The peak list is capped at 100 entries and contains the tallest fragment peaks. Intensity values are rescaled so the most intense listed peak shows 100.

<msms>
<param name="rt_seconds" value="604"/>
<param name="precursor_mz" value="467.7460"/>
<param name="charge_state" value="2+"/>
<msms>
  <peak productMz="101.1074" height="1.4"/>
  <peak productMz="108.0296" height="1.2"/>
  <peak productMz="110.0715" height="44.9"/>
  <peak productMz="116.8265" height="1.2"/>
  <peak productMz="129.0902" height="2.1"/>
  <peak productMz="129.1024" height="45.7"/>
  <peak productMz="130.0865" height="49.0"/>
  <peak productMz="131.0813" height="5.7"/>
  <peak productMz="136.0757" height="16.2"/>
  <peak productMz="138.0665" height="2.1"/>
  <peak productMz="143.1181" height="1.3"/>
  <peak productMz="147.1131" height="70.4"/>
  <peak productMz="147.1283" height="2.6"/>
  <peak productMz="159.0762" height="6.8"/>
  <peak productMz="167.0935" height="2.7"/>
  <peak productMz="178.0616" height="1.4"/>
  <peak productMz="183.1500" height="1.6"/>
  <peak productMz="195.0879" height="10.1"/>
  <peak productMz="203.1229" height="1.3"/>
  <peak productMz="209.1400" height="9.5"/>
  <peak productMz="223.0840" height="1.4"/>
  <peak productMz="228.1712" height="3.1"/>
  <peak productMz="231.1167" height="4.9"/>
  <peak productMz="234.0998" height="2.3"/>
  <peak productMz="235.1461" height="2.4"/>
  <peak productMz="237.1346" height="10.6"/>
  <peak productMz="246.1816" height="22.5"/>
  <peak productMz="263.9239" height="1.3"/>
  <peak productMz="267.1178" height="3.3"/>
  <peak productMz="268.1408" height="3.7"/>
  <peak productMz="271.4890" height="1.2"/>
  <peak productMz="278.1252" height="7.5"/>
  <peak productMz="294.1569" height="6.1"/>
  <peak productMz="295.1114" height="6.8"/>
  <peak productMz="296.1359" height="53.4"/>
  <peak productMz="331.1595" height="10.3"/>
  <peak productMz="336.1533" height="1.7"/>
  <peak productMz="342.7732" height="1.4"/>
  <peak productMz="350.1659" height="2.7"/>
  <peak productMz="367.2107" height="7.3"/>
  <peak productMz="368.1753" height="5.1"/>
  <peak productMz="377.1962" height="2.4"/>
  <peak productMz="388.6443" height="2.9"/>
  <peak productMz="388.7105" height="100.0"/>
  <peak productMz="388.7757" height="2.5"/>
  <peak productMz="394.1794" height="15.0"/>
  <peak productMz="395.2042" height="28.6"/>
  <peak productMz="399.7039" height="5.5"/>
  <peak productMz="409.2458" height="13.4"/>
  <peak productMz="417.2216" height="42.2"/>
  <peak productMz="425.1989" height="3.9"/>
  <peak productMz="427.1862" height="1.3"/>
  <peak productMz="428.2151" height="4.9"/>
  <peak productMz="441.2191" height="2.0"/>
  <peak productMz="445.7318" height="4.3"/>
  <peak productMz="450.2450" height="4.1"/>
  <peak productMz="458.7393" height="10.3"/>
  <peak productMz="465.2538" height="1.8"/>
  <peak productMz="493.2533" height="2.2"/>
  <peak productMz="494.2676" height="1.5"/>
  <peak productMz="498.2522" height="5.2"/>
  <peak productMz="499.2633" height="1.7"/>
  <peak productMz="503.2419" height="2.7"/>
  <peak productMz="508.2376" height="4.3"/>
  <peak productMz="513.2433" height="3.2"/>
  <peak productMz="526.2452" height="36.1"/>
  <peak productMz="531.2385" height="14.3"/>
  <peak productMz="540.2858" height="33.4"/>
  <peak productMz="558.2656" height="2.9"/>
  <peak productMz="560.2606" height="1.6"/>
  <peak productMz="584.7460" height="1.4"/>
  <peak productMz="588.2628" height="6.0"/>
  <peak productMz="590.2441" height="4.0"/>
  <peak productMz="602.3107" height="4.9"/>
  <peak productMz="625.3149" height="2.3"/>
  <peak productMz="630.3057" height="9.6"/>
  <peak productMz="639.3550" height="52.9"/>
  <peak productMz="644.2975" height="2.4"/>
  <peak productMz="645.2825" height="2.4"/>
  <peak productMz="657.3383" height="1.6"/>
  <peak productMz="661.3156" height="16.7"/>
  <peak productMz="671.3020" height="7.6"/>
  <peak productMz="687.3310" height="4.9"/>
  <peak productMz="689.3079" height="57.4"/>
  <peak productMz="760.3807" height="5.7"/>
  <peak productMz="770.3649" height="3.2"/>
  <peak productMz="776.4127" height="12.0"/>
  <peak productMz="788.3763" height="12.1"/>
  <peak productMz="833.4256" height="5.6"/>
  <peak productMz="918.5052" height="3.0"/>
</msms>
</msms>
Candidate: TGHVMYVK (secure, 99%)
Mods: none
Formula: C42H67N11O11S
Precursor error: +3.4 ppm
Cleavages seen: 7 of 7
Organism: Methanococcus maripaludis
Order not shown by the fragments: none
Annotated peaks:
* 147.1131 = y1
* 246.1816 = y2
* 409.2458 = y3
* 540.2858 = y4
* 639.3550 = y5
* 776.4127 = y6
* 388.7105 = y6++
* 417.2216 = y7++
* 159.0762 = b2
* 296.1359 = b3
* 395.2042 = b4
* 526.2452 = b5
* 689.3079 = b6
* 788.3763 = b7
* 129.1024 = y1-H2O
* 130.0865 = y1-NH3
* 228.1712 = y2-H2O
* 278.1252 = b3-H2O
* 377.1962 = b4-H2O
* 508.2376 = b5-H2O
* 671.3020 = b6-H2O
* 336.1533 = b6-H2O++
* 770.3649 = b7-H2O
* 131.0813 = a2
* 268.1408 = a3
* 367.2107 = a4
* 498.2522 = a5
* 661.3156 = a6
* 760.3807 = a7
* 458.7393 = precursor-H2O++
* 167.0935 = int GH-CO
* 195.0879 = int GH
* 203.1229 = int VM-CO
* 209.1400 = int HV-CO
* 231.1167 = int VM
* 237.1346 = int HV
* 267.1178 = int MY-CO
* 294.1569 = int GHV
* 295.1114 = int MY
* 368.1753 = int HVM
* 394.1794 = int VMY
* 425.1989 = int GHVM
* 531.2385 = int HVMY
* 101.1074 = imm. K
* 110.0715 = imm. H
* 136.0757 = imm. Y

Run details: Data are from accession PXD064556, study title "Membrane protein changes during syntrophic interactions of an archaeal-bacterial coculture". Species in the dataset: Nitratidesulfovibrio vulgaris str. Hildenborough and Methanococcus maripaludis S2. Sample conditions: treatment: monoculture; material: whole cells; medium: CCMA medium, anaerobic, 37 °C; time: stationary phase. The enzyme used for digestion was trypsin. Mass spectrometer Orbitrap Exploris 480, fragmentation HCD.